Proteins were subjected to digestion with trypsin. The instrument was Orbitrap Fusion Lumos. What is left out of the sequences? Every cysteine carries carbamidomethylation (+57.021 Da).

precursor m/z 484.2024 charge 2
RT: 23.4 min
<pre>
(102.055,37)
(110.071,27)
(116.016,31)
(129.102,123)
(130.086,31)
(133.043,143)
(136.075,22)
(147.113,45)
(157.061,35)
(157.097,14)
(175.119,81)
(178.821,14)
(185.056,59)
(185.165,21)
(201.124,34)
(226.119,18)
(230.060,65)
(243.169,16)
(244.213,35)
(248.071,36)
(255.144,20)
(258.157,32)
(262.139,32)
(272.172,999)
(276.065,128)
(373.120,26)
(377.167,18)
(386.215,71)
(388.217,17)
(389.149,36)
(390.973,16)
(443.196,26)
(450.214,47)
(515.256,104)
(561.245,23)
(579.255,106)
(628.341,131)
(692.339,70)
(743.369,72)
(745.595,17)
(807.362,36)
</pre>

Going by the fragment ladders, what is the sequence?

Precursor m/z = 484.2024, charge = 2+, neutral mass = 966.390 Da.

The y-ion series, read from the C-terminus, with a start of 19.018 (water plus a proton):
y1 175.119: +156.101 = R
y3 450.214: +275.095 = a mass that would fit M(+15.99) + Q
y4 579.255: +129.041 = E
y5 692.339: +113.084 = L/I
y6 807.362: +115.023 = D
Going from the last y ion to the whole peptide (MH+): 160.04 = C(+57.02)

b series read N-terminus first; origin at a proton (1.007):
b2 276.065: +275.058 = a mass that would fit C(+57.02) + D
b3 389.149: +113.084 = L/I

Partial sequence: CDLE(275.095 Da)R. Mass does not tell L from I, so L stands for either.

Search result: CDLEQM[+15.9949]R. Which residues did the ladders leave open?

275.095 Da is QM[+15.9949], whose residues add up to 275.094.
Whole peptide: calculated 966.390 Da, measured 966.390.

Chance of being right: 99%
Peak assignments: {"133.04": "a1", "628.34": "y5-CH4SO", "276.07": "b2", "579.26": "y4", "515.26": "y4-CH4SO", "175.12": "y1", "743.37": "y6-CH4SO", "386.22": "y3-CH4SO", "692.34": "y5", "450.21": "y3", "102.06": "immonium E", "389.15": "b3", "807.36": "y6", "248.07": "a2", "258.16": "y2-CH4SO", "561.25": "y4-H2O"}